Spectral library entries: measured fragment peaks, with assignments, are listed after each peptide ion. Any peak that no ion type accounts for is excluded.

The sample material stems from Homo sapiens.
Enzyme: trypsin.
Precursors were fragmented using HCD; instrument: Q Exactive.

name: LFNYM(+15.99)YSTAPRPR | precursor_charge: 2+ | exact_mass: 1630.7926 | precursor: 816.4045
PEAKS
784.40/100.0 precursor-CH4SO(2+)
654.33/4.0 y11-CH4SO(2+)
375.20/4.0 b3
233.16/3.8 a2
947.50/3.6 y8
930.48/3.6 y8-NH3
261.16/3.1 b2
272.17/3.0 y2
1030.54/2.9 y9-CH4SO
120.08/2.7 imm F
508.30/2.6 y4-NH3
767.42/2.5 y7-NH3
525.33/2.5 y4
807.40/2.5 precursor-H2O(2+)
175.12/1.7 y1
596.36/1.7 y5
686.33/1.6 y11(2+)
680.38/1.4 y6-NH3
697.41/1.4 y6
579.34/1.2 y5-NH3
1193.61/1.2 y10-CH4SO
1307.64/1.1 y11-CH4SO
1296.64/1.1 b11-CH4SO
1094.53/1.1 y9
1077.52/1.1 y9-NH3
Est. probability: 99%

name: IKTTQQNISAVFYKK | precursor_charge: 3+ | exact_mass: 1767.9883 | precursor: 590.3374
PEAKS
129.10/100.0 y1-H2O
842.48/71.6 y7
814.44/28.1 b7
585.34/25.8 y4
755.44/23.2 y6
684.41/15.4 y5
275.21/14.1 y2
438.27/13.8 y3
292.17/12.8 int. YK
242.19/10.6 b2
147.11/9.4 y1
258.14/9.4 int. SAV
1069.60/9.3 y9
955.56/9.0 y8
101.07/7.7 imm Q
700.40/7.6 b6
407.72/7.4 b7(2+)
764.41/7.2 y13(2+)
120.08/7.0 imm F
405.21/6.6 int. SAVF
797.41/6.4 b7-NH3
828.46/5.8 y14(2+)
654.85/5.7 y11-NH3(2+)
1067.59/5.4 b10-H2O
572.34/5.3 b5
130.09/5.0 y1-NH3
399.21/4.5 b7-NH3(2+)
1197.66/4.4 y10
313.15/4.2 int. TTQ-H2O
439.23/4.1 int. FYK
318.18/3.8 int. AVF
136.08/3.5 imm Y
159.08/3.4 int. SA
755.90/3.2 y13-NH3(2+)
654.36/3.2 y11-H2O(2+)
796.43/3.2 b7-H2O
927.53/3.1 b8
247.14/3.1 int. VF
1085.59/3.0 b10
230.11/2.9 int. TQ
331.16/2.9 int. TTQ
1180.63/2.8 y10-NH3
421.74/2.8 y7(2+)
257.20/2.8 y2-H2O
459.22/2.7 int. TTQQ
Est. probability: 99%

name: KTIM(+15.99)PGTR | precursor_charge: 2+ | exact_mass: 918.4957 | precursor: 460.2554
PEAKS
727.41/100.0 y7-CH4SO
430.24/79.1 y4
791.41/75.7 y7
690.36/66.3 y6
626.36/59.1 y6-CH4SO
428.25/35.9 precursor-CH4SO(2+)
577.27/34.3 y5
513.28/31.5 y5-CH4SO
451.74/20.0 precursor-NH3(2+)
426.27/19.6 b4-CH4SO
175.12/13.7 y1
413.21/13.2 y4-NH3
451.25/11.8 precursor-H2O(2+)
773.40/11.8 y7-H2O
230.15/9.7 b2
101.11/9.1 a1
187.14/7.7 int. TI-CO
212.14/6.7 b2-H2O
213.12/5.7 b2-NH3
343.23/4.1 b3
315.24/4.1 a3
261.13/4.1 int. IM(+15.99)
345.68/3.3 y6(2+)
289.14/3.3 y5(2+)
490.27/2.9 b4
215.14/2.6 int. TI
362.17/2.6 int. TIM(+15.99)
197.13/2.5 int. TI-H2O
259.14/2.5 y2-NH3
325.22/2.4 b3-H2O
158.09/2.3 y1-NH3
Est. probability: 99%

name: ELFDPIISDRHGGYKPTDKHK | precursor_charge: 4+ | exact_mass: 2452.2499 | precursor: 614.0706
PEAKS
120.08/100.0 imm F
650.35/85.7 y17(3+)
215.14/64.9 a2
869.95/53.4 y15(2+)
183.15/40.7 int. PI-CO
263.10/31.9 int. FD
725.39/31.0 y6
813.41/29.7 y14(2+)
129.10/26.0 y1-H2O
688.69/23.4 y18(3+)
211.14/22.7 int. PI
284.17/20.8 y2
110.07/19.4 imm H
243.13/16.0 b2
769.89/15.8 y13(2+)
580.30/15.7 y15(3+)
975.02/15.0 y17(2+)
926.49/14.9 y16(2+)
412.27/13.2 y3
147.11/13.1 y1
266.16/13.1 y2-H2O
860.95/12.3 y15-H2O(2+)
235.11/11.9 int. FD-CO
225.12/8.9 b2-H2O
737.71/8.9 y19(3+)
618.00/8.7 y16(3+)
707.38/8.6 y6-H2O
363.20/7.9 y6(2+)
326.17/7.9 int. DPI
712.38/7.4 y12(2+)
804.41/7.3 y14-H2O(2+)
372.19/7.0 b3-H2O
487.22/6.7 b4-H2O
130.09/6.1 y1-NH3
442.23/6.0 int. KPTD
Est. probability: 99%

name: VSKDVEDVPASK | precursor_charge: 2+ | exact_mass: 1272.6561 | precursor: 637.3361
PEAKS
402.23/100.0 y4
129.10/85.9 y1-H2O
959.47/66.0 y9
544.28/40.8 y10(2+)
587.80/39.5 y11(2+)
216.13/37.9 y2-H2O
501.30/36.6 y5
745.37/34.7 y7
844.44/34.5 y8
234.14/24.5 y2
430.23/24.0 b4
773.37/16.1 b7
616.33/14.8 y6
872.43/13.2 b8
147.11/11.8 y1
1087.56/11.6 y10
159.11/9.1 a2
529.30/8.6 b5
412.22/8.5 b4-H2O
941.45/8.1 y9-H2O
187.11/7.6 b2
305.18/7.6 y3
384.22/7.6 y4-H2O
331.16/7.5 int. SKD
459.17/7.5 int. DVED
854.42/7.2 b8-H2O
578.80/6.6 y11-H2O(2+)
130.09/6.4 y1-NH3
256.13/6.3 int. PAS
1174.59/6.2 y11
658.34/5.6 b6
535.77/5.4 y10-NH3(2+)
628.33/5.3 precursor-H2O(2+)
315.20/5.1 b3
727.36/5.1 y7-H2O
755.36/4.9 b7-H2O
344.14/4.7 int. DVE
483.29/4.4 y5-H2O
244.13/4.3 int. KD
343.20/4.0 int. KDV
169.10/3.5 b2-H2O
511.29/3.3 b5-H2O
313.15/2.6 int. SKD-H2O
297.19/2.5 b3-H2O
1040.52/2.4 b10
535.28/2.3 y10-H2O(2+)
826.43/2.3 y8-H2O
215.10/2.3 int. DV
Est. probability: 99%